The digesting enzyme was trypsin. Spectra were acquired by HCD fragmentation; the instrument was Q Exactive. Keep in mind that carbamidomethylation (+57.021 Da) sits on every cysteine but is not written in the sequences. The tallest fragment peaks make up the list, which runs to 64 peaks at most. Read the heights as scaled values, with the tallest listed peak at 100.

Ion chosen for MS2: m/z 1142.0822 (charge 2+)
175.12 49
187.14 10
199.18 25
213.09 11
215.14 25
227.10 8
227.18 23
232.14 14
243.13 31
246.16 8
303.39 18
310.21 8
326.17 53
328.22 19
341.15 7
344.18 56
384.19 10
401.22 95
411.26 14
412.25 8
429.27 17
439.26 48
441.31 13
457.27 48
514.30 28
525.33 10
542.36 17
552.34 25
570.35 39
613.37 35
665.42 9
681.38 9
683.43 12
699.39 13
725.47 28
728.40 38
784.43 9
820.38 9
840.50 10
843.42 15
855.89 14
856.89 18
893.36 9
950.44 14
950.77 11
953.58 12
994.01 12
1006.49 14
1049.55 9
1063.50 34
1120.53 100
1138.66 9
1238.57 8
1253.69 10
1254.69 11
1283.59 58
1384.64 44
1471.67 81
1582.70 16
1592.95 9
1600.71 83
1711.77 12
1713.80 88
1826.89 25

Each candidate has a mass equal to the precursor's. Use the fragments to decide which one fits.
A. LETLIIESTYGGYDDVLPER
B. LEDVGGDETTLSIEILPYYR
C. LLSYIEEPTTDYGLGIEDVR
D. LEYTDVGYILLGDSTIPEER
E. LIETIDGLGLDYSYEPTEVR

LETLIIESTYGGYDDVLPER, option A. Count the b and y ions that match: 20 for A, 3 for B, 2 for C, 2 for D and 6 for E.

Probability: 99%
Peak identities:
y1	175.12
int(LI-CO)	199.18
a2	215.14
int(PE)	227.10
int(LI)	227.18
b2	243.13
int(VLP)	310.21
b3-H2O	326.17
int(TLI)	328.22
b3	344.18
y3-NH3	384.19
y3	401.22
a4	429.27
b4-H2O	439.26
int(TLII)	441.31
b4	457.27
y4	514.30
a5	542.36
b5-H2O	552.34
b5	570.35
y5	613.37
b6-H2O	665.42
b6	683.43
y6	728.40
y7	843.42
y8	1006.49
y9	1063.50
y10	1120.53
y11	1283.59
y12	1384.64
y13	1471.67
y14-H2O	1582.70
y14	1600.71
y15	1713.80
y16	1826.89